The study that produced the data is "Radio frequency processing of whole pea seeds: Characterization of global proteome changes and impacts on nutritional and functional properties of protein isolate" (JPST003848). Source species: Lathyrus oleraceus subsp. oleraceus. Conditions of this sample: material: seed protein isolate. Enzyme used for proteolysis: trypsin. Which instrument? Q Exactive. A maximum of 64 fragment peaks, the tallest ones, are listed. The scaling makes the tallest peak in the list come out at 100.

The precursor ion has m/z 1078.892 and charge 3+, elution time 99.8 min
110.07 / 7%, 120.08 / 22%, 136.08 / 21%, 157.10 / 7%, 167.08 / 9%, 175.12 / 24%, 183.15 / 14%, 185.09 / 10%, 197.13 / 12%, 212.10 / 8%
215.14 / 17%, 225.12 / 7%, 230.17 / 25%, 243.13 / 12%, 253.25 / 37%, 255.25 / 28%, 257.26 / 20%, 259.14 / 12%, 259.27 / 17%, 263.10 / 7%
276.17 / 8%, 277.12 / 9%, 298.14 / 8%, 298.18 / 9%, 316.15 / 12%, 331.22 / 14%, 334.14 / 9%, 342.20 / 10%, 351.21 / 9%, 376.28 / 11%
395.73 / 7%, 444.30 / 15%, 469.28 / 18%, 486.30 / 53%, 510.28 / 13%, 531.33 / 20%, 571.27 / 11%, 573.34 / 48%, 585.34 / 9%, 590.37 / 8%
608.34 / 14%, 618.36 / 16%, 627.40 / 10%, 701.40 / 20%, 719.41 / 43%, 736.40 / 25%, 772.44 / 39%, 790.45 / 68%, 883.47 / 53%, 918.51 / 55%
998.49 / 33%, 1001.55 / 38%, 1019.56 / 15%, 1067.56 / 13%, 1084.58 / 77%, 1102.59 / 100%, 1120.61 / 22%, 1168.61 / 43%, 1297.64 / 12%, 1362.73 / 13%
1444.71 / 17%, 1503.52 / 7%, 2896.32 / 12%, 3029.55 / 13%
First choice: [+229.1629]-TLSSTAQTTIEIDSLFEGIDFYSPITR (prob. 0.99)
Mods: a TMT 6/10/11-plex tag on the N-terminus | Elemental formula: C142[13C]4H229N32[15N]O49 | Theoretical neutral mass: 3233.6546 Da | Measured neutral mass: 3233.654 Da | Residues the ladder does not order: I10-E11, I12-L15, G18-I19, P24-I25
Annotated peaks: y1 at 175.12, y2 at 276.17, y4 at 486.30, y5 at 573.34, y6 at 736.40, y7 at 883.47, y8 at 998.49, y10 at 1168.61, y11 at 1297.64, y12 at 1444.71, b1 at 331.22, b2 at 444.30, b3 at 531.33, b4 at 618.36, b5 at 719.41, b6 at 790.45, b7 at 918.51, b8 at 1019.56, b9 at 1120.61, b11 at 1362.73, y2-NH3 at 259.14, y4-NH3 at 469.28, b5-H2O at 701.40, b6-H2O at 772.44, b8-H2O at 1001.55, b9-H2O at 1102.59, a4 at 590.37, internal SP-H2O at 167.08, internal SP at 185.09, internal TI-H2O at 197.13, internal TI at 215.14, internal IE-H2O at 225.12, internal IE at 243.13, internal DF at 263.10, internal FE at 277.12, internal IDS-H2O at 298.14, internal SPI at 298.18, internal IDS at 316.15, internal FEG at 334.14, imm F at 120.08, imm Y at 136.08, whole tag at 230.17